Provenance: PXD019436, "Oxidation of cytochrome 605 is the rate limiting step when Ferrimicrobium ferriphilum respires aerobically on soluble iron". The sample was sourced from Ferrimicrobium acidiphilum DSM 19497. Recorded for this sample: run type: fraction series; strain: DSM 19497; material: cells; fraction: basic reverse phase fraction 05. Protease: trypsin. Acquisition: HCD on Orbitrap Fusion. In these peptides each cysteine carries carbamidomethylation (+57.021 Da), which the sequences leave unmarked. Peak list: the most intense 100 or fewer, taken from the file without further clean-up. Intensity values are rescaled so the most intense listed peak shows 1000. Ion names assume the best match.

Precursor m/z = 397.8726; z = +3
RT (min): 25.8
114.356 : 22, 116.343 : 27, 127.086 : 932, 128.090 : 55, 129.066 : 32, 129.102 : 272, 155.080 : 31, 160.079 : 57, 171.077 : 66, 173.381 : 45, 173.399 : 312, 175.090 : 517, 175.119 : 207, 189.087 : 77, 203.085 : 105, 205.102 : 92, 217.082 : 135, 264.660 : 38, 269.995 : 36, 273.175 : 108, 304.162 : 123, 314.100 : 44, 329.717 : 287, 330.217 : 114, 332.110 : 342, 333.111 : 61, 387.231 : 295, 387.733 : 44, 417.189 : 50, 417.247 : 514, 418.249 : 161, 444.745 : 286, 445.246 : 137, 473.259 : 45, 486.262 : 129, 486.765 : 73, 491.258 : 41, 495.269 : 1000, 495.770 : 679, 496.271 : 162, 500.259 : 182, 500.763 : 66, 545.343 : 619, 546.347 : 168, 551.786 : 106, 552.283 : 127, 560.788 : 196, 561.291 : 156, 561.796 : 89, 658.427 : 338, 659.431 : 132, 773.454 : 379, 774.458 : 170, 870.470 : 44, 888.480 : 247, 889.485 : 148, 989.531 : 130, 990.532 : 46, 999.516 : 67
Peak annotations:
- 175.119: y1
- 304.162: y2
- 417.247: y3
- 545.343: y4
- 273.175: y4^2
- 658.427: y5
- 329.717: y5^2
- 773.454: y6
- 387.231: y6^2
- 888.480: y7
- 444.745: y7^2
- 989.531: y8
- 495.269: y8^2
- 560.788: y9^2
- 203.085: b2
- 264.660: y4-NH3^2
- 870.470: y7-H2O
- 486.262: y8-H2O^2
- 551.786: y9-H2O^2
- 175.090: a2
- 189.087: TN[Deamidated]-CO internal
- 217.082: TN[Deamidated] internal
- 314.100: TN[Deamidated]D-H2O internal
- 332.110: TN[Deamidated]D internal
- 330.217: y5^2 isotope
- 333.111: TN[Deamidated]D internal isotope
- 387.733: y6^2 isotope
- 418.249: y3 isotope
- 445.246: y7^2 isotope
- 486.765: y8-H2O^2 isotope
- 495.770: y8^2 isotope
- 496.271: y8^2 2nd isotope
- 546.347: y4 isotope
- 552.283: y9-H2O^2 isotope
- 561.291: y9^2 isotope
- 561.796: y9^2 2nd isotope
- 659.431: y5 isotope
- 774.458: y6 isotope
- 889.485: y7 isotope
- 990.532: y8 isotope
Sequence: AMTN[Deamidated]DLKLER
Assignment confidence: very strong
Monoisotopic mass: 1190.5965 Da
Error: -0.5 ppm
Matched intensity: 78%
Taxon: Ferrimicrobium acidiphilum
Precursor neutral mass: 1190.596 Da